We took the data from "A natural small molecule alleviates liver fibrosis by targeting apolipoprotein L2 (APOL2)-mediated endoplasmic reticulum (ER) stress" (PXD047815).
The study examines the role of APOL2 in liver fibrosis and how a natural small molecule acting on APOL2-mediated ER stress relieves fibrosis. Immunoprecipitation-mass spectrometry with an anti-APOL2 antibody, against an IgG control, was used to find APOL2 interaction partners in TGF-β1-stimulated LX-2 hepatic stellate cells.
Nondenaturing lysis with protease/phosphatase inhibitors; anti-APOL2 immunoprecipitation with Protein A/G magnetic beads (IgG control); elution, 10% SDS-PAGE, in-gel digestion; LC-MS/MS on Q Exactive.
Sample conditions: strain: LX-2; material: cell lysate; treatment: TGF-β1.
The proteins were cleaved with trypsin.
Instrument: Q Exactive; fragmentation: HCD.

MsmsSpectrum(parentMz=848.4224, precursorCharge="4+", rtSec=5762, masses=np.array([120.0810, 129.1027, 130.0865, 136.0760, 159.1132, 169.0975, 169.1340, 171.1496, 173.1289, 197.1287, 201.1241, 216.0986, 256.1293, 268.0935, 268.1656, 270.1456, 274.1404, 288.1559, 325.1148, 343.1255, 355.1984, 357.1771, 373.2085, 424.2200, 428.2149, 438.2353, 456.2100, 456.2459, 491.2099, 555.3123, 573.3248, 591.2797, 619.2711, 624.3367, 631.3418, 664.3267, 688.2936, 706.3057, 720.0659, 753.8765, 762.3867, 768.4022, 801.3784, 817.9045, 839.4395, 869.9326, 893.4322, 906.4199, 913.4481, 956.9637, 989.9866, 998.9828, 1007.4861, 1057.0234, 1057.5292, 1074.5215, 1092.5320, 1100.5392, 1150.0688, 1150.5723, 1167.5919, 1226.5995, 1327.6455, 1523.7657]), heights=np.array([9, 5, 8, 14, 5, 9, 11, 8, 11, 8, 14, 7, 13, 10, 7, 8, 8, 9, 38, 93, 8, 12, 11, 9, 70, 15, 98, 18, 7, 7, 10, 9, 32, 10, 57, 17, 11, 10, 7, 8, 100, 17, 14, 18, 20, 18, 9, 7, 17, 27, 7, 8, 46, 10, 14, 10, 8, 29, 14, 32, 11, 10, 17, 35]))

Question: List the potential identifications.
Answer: [-17.0265]-QSSGLYSLSSVVSVTSSSQPVTC[+71.0371]NVAHPATNTK
Estimated confidence: 99%

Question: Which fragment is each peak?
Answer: 631.34 -> y6, 768.40 -> y7, 839.44 -> y8, 1226.60 -> y11, 1327.65 -> y12, 664.33 -> y12++, 1523.77 -> y14, 762.39 -> y14++, 869.93 -> y16++, 913.45 -> y17++, 956.96 -> y18++, 1007.49 -> y19++, 1057.02 -> y20++, 1100.54 -> y21++, 1150.07 -> y22++, 343.13 -> b4, 456.21 -> b5, 619.27 -> b6, 706.31 -> b7, 906.42 -> b9, 1092.53 -> b11, 129.10 -> y1-H2O, 130.09 -> y1-NH3, 753.88 -> y14-NH3++, 817.90 -> y15-NH3++, 998.98 -> y19-NH3++, 268.09 -> b3-H2O, 325.11 -> b4-H2O, 688.29 -> b7-H2O, 801.38 -> b8-H2O, 1074.52 -> b11-H2O, 428.21 -> a5, 591.28 -> a6, 169.10 -> int(PA), 169.13 -> int(PV-CO), 173.13 -> int(SL-CO), 197.13 -> int(PV), 201.12 -> int(SL), 216.10 -> int(SQ), 256.13 -> int(SSV-H2O), 270.15 -> int(PAT), 274.14 -> int(SSV), 288.16 -> int(SLS), 373.21 -> int(SSVV), 136.08 -> imm. Y, 1057.53 -> y20++ isotope, 1150.57 -> y22++ isotope

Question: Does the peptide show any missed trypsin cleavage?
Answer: None.

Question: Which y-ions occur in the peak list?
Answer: y6, y7, y8, y11, y12, y14, y16, y17, y18, y19, y20, y21 and y22.